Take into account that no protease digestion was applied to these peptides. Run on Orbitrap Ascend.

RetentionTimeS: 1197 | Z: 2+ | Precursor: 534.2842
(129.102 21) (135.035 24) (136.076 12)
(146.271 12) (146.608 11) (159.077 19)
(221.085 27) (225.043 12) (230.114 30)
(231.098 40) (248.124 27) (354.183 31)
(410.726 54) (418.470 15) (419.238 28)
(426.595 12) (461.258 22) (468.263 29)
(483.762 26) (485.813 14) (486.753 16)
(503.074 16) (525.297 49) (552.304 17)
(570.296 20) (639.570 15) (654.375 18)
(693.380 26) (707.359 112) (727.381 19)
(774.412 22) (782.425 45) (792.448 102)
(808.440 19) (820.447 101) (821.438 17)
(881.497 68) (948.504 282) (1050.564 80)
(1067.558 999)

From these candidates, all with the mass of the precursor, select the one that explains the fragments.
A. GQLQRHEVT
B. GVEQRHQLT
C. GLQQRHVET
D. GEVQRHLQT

Choose D, GEVQRHLQT. Matches (b and y ions) = 1 for A, 6 for B, 1 for C and 10 for D.

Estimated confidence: 0.99
Peak annotations:
ion	m/z
a2	159.077
y2-H2O	230.114
y2-NH3	231.098
y2	248.124
b6++	354.183
b7++	410.726
b5	570.296
y5	654.375
b6	707.359
y6	782.425
a7	792.448
b7	820.447
y7	881.497
b8	948.504
prec	1067.558